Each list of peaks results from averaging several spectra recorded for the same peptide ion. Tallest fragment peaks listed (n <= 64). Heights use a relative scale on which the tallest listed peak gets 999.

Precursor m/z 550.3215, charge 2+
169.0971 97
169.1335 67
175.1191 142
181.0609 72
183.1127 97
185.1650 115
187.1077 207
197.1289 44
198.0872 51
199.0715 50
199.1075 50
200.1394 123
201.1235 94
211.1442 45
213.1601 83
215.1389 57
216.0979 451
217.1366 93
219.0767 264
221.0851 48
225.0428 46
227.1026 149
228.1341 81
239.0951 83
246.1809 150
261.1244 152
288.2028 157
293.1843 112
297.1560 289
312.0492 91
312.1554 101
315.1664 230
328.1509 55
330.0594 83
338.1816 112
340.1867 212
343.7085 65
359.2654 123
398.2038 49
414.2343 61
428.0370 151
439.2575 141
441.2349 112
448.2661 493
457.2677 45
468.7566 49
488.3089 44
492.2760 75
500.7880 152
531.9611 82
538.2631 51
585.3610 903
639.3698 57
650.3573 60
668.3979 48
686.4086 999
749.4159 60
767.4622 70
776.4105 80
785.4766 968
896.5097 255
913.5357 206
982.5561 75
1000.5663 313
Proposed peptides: {"VSQVTPELVK": "99%"}
Intensity explained: 77% | Bond coverage: 8 of 9 | Taxon: Escherichia coli
Fragment ions:
y2 246.1809
y3 359.2654
y4 488.3089
y5 585.3610
y5++ 293.1843
y6 686.4086
y6++ 343.7085
y7 785.4766
y8 913.5357
y8++ 457.2677
y9 1000.5663
y9++ 500.7880
b2 187.1077
b3 315.1664
b4 414.2343
y6-H2O 668.3979
y7-H2O 767.4622
y8-NH3 896.5097
y8-H2O++ 448.2661
y9-H2O 982.5561
y9-NH3++ 492.2760
b2-H2O 169.0971
b3-H2O 297.1560
int VT-H2O 183.1127
int LV-CO 185.1650
int SQ-H2O 198.0872
int TP 199.1075
int QV-CO 200.1394
int VT 201.1235
int LV 213.1601
int SQ 216.0979
int PE 227.1026
int QV 228.1341
int TPE 328.1509
int PEL 340.1867
int PELV 439.2575
int TPEL 441.2349

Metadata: Sample origin: Escherichia coli. Fragmentation = HCD.